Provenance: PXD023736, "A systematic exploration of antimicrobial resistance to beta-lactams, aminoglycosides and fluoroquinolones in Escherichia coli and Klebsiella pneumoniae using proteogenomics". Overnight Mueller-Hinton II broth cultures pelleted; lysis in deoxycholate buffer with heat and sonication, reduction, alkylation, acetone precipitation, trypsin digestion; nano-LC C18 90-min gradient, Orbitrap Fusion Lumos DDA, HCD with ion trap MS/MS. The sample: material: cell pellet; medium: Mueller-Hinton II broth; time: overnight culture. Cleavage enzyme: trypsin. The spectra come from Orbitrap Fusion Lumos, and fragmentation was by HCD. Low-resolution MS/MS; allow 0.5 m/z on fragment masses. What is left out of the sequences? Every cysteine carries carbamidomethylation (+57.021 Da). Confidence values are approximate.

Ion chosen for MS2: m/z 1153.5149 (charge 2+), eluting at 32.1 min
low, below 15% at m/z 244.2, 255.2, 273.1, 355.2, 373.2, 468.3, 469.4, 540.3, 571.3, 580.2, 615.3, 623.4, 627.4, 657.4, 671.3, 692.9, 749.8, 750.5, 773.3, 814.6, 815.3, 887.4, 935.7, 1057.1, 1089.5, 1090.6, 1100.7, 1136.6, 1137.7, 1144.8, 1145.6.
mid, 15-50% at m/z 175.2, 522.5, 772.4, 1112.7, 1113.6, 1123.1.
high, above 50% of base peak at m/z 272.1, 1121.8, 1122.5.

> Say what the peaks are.
y(1) (175.2); y(2) (272.1); y(7) (671.3); y(8) (772.4); y(9) (887.4); y(10)²⁺ (522.5); y(12)²⁺ (623.4); b(2) (244.2); b(3) (373.2); b(5) (615.3); b(7) (815.3); y(2)-NH3 (255.2); b(3)-H2O (355.2); b(4)-H2O (468.3); y(8) isotope (773.3)

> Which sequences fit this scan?
* ENELEEAVM(+15.99)SDRDTGAAAEPR | 99%

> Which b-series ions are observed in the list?
b2, b3, b5 and b7.

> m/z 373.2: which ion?
m/z 373.2, ion b(3), the first 3 residues (ENE), charge 1+.

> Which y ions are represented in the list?
y1, y2, y7, y8, y9, y10 and y12.

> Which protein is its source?
Translation initiation factor IF-2 (infB, P0A706), residues 370 to 390.